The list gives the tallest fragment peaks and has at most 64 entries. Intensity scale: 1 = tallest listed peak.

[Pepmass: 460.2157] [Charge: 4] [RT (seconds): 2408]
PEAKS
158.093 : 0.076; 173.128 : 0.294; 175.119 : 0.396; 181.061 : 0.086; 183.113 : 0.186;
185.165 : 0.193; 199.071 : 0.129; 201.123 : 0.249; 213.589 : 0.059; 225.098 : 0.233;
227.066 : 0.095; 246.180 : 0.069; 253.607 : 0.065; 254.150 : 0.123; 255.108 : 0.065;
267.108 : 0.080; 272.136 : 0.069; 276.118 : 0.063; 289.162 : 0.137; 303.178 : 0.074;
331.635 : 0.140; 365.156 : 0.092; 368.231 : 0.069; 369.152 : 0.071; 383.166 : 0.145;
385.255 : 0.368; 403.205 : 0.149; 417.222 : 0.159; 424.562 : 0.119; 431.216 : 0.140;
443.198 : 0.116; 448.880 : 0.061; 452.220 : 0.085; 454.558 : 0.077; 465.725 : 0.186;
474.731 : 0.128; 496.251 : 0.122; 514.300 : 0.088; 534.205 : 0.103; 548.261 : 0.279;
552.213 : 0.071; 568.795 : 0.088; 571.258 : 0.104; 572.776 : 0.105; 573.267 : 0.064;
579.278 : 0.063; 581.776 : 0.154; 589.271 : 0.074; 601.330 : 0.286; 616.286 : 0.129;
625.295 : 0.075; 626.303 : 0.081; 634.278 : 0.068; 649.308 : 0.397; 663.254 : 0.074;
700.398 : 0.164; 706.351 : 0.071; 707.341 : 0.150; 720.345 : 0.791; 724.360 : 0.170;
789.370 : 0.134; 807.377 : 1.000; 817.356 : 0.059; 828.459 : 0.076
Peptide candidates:
- HSGTLVEHSVDSEGNNR: secure
Modified residues: none
Formula: C73H116N26O30
Calculated monoisotopic mass: 1836.8351 Da
Precursor error: -0.7 ppm
Matched intensity: 39%
Cleavages seen: 11 of 16
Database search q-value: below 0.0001
Source protein: Uncharacterized protein (SPO1185, Q5LU73)
Position in protein: 138-154
Species: Ruegeria pomeroyi
Fragment ions:
y1-NH3: 158.093
y1: 175.119
b2: 225.098
y2-NH3: 272.136
y2: 289.162
b4-H2O: 365.156
b4: 383.166
y3: 403.205
b8²⁺: 431.216
y4-NH3: 443.198
b9-H2O²⁺: 465.725
b9²⁺: 474.731
b5: 496.251
y5-H2O: 571.258
b11-H2O²⁺: 572.776
b11²⁺: 581.776
y5: 589.271
b12-H2O²⁺: 616.286
b12²⁺: 625.295
b7-H2O: 706.351
b7: 724.360
y15²⁺: 807.377

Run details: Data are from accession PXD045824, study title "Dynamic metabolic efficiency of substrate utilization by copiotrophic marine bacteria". Organisms in this study: Alteromonas macleodii and Ruegeria pomeroyi DSS-3. Conditions of this sample: strain: DSS-3; material: cells; medium: acetate. Protein digestion was performed with trypsin. Instrument for these spectra: Orbitrap Fusion.